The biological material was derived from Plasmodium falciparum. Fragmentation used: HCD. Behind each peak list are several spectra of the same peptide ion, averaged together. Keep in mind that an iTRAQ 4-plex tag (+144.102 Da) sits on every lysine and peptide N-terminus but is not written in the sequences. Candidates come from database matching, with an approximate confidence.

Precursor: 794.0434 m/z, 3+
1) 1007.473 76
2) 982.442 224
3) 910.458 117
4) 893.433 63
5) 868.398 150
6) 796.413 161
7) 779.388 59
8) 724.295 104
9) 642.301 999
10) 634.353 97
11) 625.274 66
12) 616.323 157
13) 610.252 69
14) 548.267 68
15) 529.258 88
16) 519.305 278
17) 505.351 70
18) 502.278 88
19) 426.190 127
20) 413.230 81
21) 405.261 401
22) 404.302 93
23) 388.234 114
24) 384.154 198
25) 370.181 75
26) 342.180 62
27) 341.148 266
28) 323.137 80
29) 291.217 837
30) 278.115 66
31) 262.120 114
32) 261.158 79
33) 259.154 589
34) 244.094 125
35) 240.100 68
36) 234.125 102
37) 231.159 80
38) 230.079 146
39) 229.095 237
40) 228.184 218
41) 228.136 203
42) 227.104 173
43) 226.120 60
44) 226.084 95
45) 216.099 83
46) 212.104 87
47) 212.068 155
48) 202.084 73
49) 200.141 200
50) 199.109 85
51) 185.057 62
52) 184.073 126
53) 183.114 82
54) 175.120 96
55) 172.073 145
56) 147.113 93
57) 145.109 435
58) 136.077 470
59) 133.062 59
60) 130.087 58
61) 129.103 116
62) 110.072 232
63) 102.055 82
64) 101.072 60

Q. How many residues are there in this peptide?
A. 18 residues long.

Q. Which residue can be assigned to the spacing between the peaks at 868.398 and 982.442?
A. The separation is 114.044, consistent with asparagine (N) at residue mass 114.043.

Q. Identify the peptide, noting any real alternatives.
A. NPGDNPENINFNNYNNNK, probability 0.99

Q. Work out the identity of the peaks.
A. y1 = 291.217 | y2 = 405.261 | y3 = 519.305 | y5 = 796.413 | y6 = 910.458 | b1 = 259.154 | b3 = 413.230 | b5 = 642.301 | b7 = 868.398 | b8 = 982.442 | y2-17 = 388.234 | y3-17 = 502.278 | y4-17 = 616.323 | y5-17 = 779.388 | y6-17 = 893.433 | y7-17 = 1007.473 | b5-17 = 625.274 | a1 = 231.159 | PE-28 internal = 199.109 | NI-28 internal = 200.141 | DN-28 internal = 202.084 | NP internal = 212.104 | EN-28 internal = 216.099 | EN-18 internal = 226.084 | PE internal = 227.104 | NI internal = 228.136 | NN internal = 229.095 | DN internal = 230.079 | NF-28 internal = 234.125 | EN internal = 244.094 | NF internal = 262.120 | NY internal = 278.115 | NPE-18 internal = 323.137 | NPE internal = 341.148 | NIN internal = 342.180 | PGDN internal = 384.154 | PGDNPE internal = 610.252 | E immonium = 102.055 | Y immonium = 136.077 | whole tag = 145.109

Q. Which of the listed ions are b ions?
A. b1, b3, b5, b7 and b8.